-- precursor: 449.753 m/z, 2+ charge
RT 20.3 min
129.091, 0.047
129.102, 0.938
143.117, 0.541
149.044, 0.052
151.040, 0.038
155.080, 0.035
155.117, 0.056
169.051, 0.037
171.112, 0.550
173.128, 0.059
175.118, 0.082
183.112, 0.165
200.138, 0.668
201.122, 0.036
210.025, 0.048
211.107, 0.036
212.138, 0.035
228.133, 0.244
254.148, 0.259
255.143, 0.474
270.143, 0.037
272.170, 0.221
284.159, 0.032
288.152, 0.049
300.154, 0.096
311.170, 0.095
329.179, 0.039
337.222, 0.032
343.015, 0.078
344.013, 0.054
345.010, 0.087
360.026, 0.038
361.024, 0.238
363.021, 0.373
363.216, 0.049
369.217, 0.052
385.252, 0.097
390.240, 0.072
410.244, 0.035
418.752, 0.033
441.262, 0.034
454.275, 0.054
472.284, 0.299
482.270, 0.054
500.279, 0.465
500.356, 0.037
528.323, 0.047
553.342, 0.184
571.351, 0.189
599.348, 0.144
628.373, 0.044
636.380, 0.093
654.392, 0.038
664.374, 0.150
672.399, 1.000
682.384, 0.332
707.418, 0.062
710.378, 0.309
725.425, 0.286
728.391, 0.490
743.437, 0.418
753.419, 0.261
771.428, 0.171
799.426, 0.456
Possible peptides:
1) GLEDVLPR (60%)
2) GLEVDLPR (40%)
Fragment matches (top candidate): 143.117 [a2+] | 171.112 [b2+] | 175.118 [y1+] | 255.143 [y2-NH3+] | 272.170 [y2+] | 300.154 [b3+] | 385.252 [y3+] | 599.348 [y5+] | 710.378 [y6-H2O+] | 728.391 [y6+]

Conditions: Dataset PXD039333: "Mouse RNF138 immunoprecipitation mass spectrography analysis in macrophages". Species of origin: Mus musculus. Digestion: trypsin. Spectra were recorded on Q Exactive HF using HCD fragmentation.